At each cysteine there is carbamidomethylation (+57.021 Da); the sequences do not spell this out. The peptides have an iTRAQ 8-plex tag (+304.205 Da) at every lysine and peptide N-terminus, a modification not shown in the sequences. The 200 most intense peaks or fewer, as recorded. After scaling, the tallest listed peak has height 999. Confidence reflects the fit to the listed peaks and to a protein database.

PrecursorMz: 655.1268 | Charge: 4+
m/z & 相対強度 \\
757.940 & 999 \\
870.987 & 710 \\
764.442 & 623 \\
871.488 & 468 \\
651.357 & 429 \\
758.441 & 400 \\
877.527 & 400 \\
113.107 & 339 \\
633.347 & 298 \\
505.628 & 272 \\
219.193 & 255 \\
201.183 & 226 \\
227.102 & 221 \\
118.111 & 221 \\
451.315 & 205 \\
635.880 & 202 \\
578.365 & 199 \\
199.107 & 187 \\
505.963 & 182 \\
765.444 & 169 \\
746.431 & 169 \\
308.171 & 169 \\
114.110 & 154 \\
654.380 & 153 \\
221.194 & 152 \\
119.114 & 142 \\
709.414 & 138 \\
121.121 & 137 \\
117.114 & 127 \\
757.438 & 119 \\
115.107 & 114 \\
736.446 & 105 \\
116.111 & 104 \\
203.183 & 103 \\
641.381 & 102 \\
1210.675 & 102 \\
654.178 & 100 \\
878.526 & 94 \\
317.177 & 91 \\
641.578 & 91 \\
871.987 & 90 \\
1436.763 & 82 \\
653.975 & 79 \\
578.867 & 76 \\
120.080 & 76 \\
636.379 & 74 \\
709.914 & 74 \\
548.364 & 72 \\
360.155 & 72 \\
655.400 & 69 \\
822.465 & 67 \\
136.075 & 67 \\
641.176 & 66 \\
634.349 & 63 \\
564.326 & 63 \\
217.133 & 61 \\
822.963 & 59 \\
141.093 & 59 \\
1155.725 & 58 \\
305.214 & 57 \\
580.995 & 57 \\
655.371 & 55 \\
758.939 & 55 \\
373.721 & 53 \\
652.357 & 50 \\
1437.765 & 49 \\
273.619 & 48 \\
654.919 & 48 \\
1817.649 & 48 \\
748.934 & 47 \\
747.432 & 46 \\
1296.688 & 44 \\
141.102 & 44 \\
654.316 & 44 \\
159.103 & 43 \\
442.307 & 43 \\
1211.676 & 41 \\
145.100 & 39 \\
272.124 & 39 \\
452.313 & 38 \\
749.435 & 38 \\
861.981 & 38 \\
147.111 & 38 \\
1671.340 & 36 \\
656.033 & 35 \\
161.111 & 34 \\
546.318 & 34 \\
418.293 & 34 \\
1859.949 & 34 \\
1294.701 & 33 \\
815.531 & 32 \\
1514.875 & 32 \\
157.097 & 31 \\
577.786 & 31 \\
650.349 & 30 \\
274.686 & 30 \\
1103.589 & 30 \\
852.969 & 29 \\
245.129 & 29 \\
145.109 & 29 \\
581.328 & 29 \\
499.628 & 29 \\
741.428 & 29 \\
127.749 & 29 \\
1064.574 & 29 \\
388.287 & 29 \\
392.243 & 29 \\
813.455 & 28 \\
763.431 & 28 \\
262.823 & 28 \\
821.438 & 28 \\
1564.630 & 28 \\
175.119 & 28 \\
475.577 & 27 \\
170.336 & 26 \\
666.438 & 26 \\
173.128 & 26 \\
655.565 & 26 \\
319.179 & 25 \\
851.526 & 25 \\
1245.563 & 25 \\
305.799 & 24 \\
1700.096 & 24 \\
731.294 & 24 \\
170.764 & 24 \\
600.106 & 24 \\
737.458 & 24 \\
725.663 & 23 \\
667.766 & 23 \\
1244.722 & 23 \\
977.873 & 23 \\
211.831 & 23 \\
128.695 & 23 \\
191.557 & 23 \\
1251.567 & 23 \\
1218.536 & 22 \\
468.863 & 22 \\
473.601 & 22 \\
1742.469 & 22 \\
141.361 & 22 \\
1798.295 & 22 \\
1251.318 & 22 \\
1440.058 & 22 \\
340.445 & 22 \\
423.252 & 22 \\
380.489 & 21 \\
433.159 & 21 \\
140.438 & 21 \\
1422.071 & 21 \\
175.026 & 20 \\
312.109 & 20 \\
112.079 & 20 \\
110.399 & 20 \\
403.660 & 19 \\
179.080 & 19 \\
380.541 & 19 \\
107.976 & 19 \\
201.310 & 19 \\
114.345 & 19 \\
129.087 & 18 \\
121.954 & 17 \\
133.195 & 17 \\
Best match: SATSLLPEPFDGSQKK
Reliability: very high, 99%
Modified residues: only the fixed ones | Theoretical neutral mass: 2616.4891 Da | Error: -4.2 ppm
Annotated peaks: y(1) at 451.315, y(2)^2 at 442.307, y(5) at 1155.725, y(5)^2 at 578.365, y(6)^2 at 635.880, y(7)^2 at 709.414, y(8) at 1514.875, y(8)^2 at 757.940, y(8)^3 at 505.628, y(9)^2 at 822.465, y(10)^2 at 870.987, y(10)^3 at 580.995, b(1) at 392.243, b(3) at 564.326, b(4) at 651.357, b(5) at 764.442, b(6) at 877.527, y(8)-H2O^2 at 748.934, y(9)-H2O^2 at 813.455, y(10)-H2O^2 at 861.981, b(3)-H2O at 546.318, b(4)-H2O at 633.347, b(5)-H2O at 746.431, a(5) at 736.446, int PE-CO at 199.107, int PF-CO at 217.133, int PE at 227.102, int PF at 245.129, int PFD at 360.155, cleaved tag at 305.214, tag reporter at 113.107, tag reporter at 114.110, tag reporter at 115.107, tag reporter at 116.111, tag reporter at 117.114, tag reporter at 118.111, tag reporter at 119.114, tag reporter at 121.121, y(1) M+1 at 452.313, y(8)^3 M+1 at 505.963, y(5)^2 M+1 at 578.867, y(10)^3 M+1 at 581.328, b(4)-H2O M+1 at 634.349, y(6)^2 M+1 at 636.379, b(4) M+1 at 652.357, y(7)^2 M+1 at 709.914, a(5) M+1 at 737.458, b(5)-H2O M+1 at 747.432, y(8)-H2O^2 M+1 at 749.435, y(8)^2 M+1 at 758.441, y(8)^2 M+2 at 758.939, b(5) M+1 at 765.444, y(9)^2 M+1 at 822.963, y(10)^2 M+1 at 871.488, y(10)^2 M+2 at 871.987, b(6) M+1 at 878.526

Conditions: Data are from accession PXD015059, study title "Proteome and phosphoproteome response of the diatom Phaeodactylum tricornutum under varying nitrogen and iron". The material is from Phaeodactylum tricornutum. Instrument used: LTQ Orbitrap Velos.